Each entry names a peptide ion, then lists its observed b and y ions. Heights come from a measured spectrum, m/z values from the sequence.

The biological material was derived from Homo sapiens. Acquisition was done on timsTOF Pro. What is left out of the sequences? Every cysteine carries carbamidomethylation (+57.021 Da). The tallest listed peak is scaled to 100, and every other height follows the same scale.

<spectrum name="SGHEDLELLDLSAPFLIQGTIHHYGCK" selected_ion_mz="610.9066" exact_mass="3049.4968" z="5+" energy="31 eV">
<peak_mz>282.120 320.140 364.165 411.162 441.204 497.746 508.243 526.189 527.228 536.753 555.259 639.273 657.325 664.287 690.836 713.867 768.316 801.346 835.927 881.400 914.430 971.504 1072.499 1109.511 1200.558</peak_mz>
<int>48 87 15 75 39 73 50 56 52 100 73 39 31 48 52 57 31 44 37 54 18 52 52 46 63</int>
<ann>"b3" "b6++" "y3" "b4" "b8++" "b9++" "y8++" "b5" "y4" "y9++" "b10++" "b6" "y11++" "y5" "b13++" "y12++" "b7" "y6" "y14++" "b8" "y7" "y17++" "y9" "b10" "y10"</ann>
</spectrum>

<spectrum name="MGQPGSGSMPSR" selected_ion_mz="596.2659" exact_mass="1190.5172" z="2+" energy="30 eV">
<peak_mz>262.151 317.128 359.204 471.202 490.244 577.276 634.298 721.330 778.351 875.404 1060.484</peak_mz>
<int>18 20 18 19 21 11 16 26 15 100 11</int>
<ann>"y2" "b3" "y3" "b5" "y4" "y5" "y6" "y7" "y8" "y9" "y11"</ann>
</spectrum>

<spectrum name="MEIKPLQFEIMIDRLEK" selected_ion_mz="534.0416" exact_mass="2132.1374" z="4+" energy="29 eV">
<peak_mz>276.155 452.750 502.269 573.813 599.322 647.347 660.367 712.406 773.452 816.445 840.465 880.492 904.492 1017.576</peak_mz>
<int>45 61 55 100 28 76 14 41 35 43 65 48 38 17</int>
<ann>"y2" "y7++" "b4" "y9++" "b5" "y10++" "y5" "b6" "y6" "y13++" "b7" "y14++" "y7" "y8"</ann>
</spectrum>

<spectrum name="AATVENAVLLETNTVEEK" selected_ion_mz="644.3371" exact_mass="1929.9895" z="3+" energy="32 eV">
<peak_mz>343.198 405.198 410.706 472.240 475.227 504.266 531.769 586.283 605.314 657.320 719.357 756.389 820.405 869.473 949.447 1062.531 1175.615</peak_mz>
<int>37 83 62 31 32 28 67 91 59 100 43 99 37 48 95 56 72</int>
<ann>"b4" "y3" "y7++" "b5" "y8++" "y4" "y9++" "b6" "y5" "b7" "y6" "b8" "y7" "b9" "y8" "y9" "y10"</ann>
</spectrum>

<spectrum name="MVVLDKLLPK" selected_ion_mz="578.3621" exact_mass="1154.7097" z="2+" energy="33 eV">
<peak_mz>231.116 244.166 330.185 357.250 470.334 558.296 598.429 686.391 713.456 799.475 826.540 912.559 925.608 1024.677</peak_mz>
<int>55 52 48 77 43 80 64 36 100 34 76 24 55 33</int>
<ann>"b2" "y2" "b3" "y3" "y4" "b5" "y5" "b6" "y6" "b7" "y7" "b8" "y8" "y9"</ann>
</spectrum>